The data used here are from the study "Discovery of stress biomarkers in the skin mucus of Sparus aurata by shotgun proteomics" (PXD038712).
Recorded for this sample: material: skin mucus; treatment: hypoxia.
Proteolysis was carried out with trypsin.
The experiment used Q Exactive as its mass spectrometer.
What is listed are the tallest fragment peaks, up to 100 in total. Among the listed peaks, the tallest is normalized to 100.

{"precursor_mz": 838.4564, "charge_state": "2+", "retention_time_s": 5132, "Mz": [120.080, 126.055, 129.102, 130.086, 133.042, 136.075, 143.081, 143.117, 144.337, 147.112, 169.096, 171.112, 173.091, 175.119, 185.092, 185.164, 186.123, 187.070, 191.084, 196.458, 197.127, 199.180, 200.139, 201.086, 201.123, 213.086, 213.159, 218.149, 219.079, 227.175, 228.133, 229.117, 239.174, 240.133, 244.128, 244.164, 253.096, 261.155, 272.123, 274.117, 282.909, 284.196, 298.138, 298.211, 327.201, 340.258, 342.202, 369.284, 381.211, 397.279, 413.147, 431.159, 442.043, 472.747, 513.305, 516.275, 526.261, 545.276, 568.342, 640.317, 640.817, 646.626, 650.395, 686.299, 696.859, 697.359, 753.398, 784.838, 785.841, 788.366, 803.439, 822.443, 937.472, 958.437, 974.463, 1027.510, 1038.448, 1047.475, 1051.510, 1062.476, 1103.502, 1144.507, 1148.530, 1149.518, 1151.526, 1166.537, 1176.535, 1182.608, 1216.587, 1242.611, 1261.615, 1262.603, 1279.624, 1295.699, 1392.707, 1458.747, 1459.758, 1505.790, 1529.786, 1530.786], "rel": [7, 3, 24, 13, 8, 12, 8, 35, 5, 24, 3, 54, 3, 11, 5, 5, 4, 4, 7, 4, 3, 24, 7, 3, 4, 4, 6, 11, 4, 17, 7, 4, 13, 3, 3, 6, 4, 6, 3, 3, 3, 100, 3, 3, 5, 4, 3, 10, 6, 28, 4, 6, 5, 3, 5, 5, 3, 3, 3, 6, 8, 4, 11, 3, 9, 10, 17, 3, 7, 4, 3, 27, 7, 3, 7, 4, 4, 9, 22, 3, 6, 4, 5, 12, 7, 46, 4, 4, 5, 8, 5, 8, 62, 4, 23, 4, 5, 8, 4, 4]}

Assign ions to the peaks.
147.112 is y1+ +K, 218.149 is y2+ +A, 381.211 is y3+ +Y, 650.395 is y5+ +RL, 822.443 is y7+ +GD, 937.472 is y8+ +D, 1051.510 is y9+ +N, 526.261 is y9++, 1166.537 is y10+ +D, 1279.624 is y11+ +L, 640.317 is y11++, 1392.707 is y12+ +I, 696.859 is y12++, 1505.790 is y13+ +L, 753.398 is y13++, 171.112 is b2+ +AV, 284.196 is b3+ +L, 397.279 is b4+ +I, 1182.608 is b11+, 1295.699 is b12+ +L, 1458.747 is b13+ +Y, 1529.786 is b14+ +A, 129.102 is y1-H2O+, 130.086 is y1-NH3+, 200.139 is y2-H2O+, 201.123 is y2-NH3+, 1148.530 is y10-H2O+, 1149.518 is y10-NH3+, 1261.615 is y11-H2O+, 1262.603 is y11-NH3+, 143.117 is a2+, 369.284 is a4+, 185.164 is VL-CO internal, 199.180 is LI-CO internal, 213.159 is VL internal, 227.175 is LI internal, 229.117 is LD internal, 340.258 is LIL internal, 342.202 is ILD internal, 136.075 is imm(Y), 640.817 is y11++ iso1, 697.359 is y12++ iso1, 1459.758 is b13+ iso1, 1530.786 is b14+ iso1

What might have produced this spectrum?
AVLILDNDGDRLYAK, secure, 99%